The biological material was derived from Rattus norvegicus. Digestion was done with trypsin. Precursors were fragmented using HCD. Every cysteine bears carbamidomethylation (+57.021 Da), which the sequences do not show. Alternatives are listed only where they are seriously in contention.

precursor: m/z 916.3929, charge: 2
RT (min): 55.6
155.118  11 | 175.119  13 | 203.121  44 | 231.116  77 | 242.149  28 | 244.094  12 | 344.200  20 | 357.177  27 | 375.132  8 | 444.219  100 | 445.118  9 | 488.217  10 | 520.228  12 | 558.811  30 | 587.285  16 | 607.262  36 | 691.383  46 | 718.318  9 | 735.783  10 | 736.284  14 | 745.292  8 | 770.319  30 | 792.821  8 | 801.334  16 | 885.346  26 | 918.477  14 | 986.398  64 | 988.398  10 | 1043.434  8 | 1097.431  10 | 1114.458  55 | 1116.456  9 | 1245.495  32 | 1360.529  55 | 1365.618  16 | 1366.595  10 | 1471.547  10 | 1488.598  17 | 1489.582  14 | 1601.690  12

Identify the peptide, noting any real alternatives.
VMLQDMQTDYSCNAR [0.99]

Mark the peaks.
231.116: b2
986.398: y8
1360.529: y11
1114.458: y9
203.121: a2
607.262: y5
1245.495: y10
770.319: y6
242.149: int. LQ
357.177: int. LQD
885.346: y7
344.200: b3
1488.598: y12
801.334: y13(2+)
587.285: b5
736.284: y12-17(2+)
175.119: y1
1601.690: y13
244.094: int. QD
520.228: y4
1097.431: y9-17
488.217: int. MLQD
1471.547: y12-17
735.783: y12-18(2+)
718.318: b6
792.821: y13-17(2+)
375.132: int. QDM

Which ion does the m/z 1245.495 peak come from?
Identity of m/z 1245.495: y10 - the last 10 residues (MQTDYSCNAR), charge 1+.